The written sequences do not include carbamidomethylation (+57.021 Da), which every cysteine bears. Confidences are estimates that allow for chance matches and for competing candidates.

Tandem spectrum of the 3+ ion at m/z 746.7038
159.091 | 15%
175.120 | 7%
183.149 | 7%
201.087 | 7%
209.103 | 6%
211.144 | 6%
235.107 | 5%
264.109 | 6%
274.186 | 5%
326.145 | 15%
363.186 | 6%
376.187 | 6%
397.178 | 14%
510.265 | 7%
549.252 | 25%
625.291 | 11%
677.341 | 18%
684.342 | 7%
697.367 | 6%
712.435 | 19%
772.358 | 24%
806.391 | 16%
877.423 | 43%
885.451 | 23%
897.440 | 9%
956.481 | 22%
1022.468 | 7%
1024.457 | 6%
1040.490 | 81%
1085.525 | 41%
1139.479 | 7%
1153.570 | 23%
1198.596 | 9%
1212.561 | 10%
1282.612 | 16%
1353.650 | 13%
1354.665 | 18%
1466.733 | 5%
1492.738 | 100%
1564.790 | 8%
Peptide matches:
1. STHALDFLAEIYAEKGESEK | 0.99
PTMs: none; Elemental formula: C99H152N24O35; Calculated mass: 2237.0852 Da; Precursor error: +2.0 ppm; Bonds covered: 14 of 19; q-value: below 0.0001; Taxon: Sordaria macrospora
Fragment ions: 201.087 -> internal-AE, 209.103 -> internal-HA, 235.107 -> internal-YA, 326.145 -> b3, 363.186 -> y3, 376.187 -> internal-LDF, 397.178 -> b4, 510.265 -> b5, 549.252 -> y5, 625.291 -> b6, 677.341 -> y6, 772.358 -> b7, 806.391 -> y7, 877.423 -> y8, 885.451 -> b8, 956.481 -> b9, 1022.468 -> y9-H2O, 1040.490 -> y9, 1085.525 -> b10, 1153.570 -> y10, 1198.596 -> b11, 1282.612 -> y11, 1353.650 -> y12, 1354.665 -> y12 isotope, 1466.733 -> y13

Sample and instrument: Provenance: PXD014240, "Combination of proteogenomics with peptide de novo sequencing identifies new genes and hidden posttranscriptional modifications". The sample analysed here came from Sordaria macrospora. Digestion protease: trypsin.